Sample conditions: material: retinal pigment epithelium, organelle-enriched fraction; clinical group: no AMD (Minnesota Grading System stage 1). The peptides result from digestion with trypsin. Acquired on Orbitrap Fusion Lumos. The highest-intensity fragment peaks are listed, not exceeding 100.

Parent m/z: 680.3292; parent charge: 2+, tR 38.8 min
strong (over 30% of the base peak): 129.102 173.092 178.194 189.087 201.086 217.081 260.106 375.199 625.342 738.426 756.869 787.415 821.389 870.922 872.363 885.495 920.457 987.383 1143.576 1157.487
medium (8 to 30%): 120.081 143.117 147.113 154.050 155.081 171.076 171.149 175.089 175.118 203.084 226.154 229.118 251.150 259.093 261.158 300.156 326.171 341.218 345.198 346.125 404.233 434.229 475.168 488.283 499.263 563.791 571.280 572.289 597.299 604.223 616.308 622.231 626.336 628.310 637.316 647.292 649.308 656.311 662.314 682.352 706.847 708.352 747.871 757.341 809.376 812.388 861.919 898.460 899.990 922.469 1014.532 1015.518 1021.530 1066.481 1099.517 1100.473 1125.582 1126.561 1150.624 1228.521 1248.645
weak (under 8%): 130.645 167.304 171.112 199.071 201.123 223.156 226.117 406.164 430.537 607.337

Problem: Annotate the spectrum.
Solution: 147.113 = y(1)+ +K, 261.158 = y(2)+ +N, 375.199 = y(3)+ +N, 488.283 = y(4)+ +I, 625.342 = y(5)+ +H, 738.426 = y(6)+ +I, 885.495 = y(7)+ +F, 1014.532 = y(8)+ +E, 1143.576 = y(9)+ +E, 572.289 = y(9)++, 217.081 = b(2)+ +SE, 346.125 = b(3)+ +E, 475.168 = b(4)+ +E, 622.231 = b(5)+ +F, 1099.517 = b(9)+, 129.102 = y(1)-H2O+, 499.263 = y(8)-NH3++, 1125.582 = y(9)-H2O+, 1126.561 = y(9)-NH3+, 628.310 = y(10)-NH3++, 199.071 = b(2)-H2O+, 604.223 = b(5)-H2O+, 189.087 = a(2)+, 406.164 = internal-EEF, 120.081 = immonium F

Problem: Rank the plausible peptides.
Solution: SEEEFIHINNK
Match confidence: 99%

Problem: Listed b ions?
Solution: b2, b3, b4, b5 and b9.

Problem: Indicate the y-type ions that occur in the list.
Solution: y1, y2, y3, y4, y5, y6, y7, y8 and y9.

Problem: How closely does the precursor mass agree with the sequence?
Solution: The calculated m/z is 680.3306, so the error is -2.1 ppm.

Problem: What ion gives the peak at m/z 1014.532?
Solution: The ion observed at m/z 1014.532 is y(8)+. It represents the last 8 residues (EFIHINNK), charge 1+.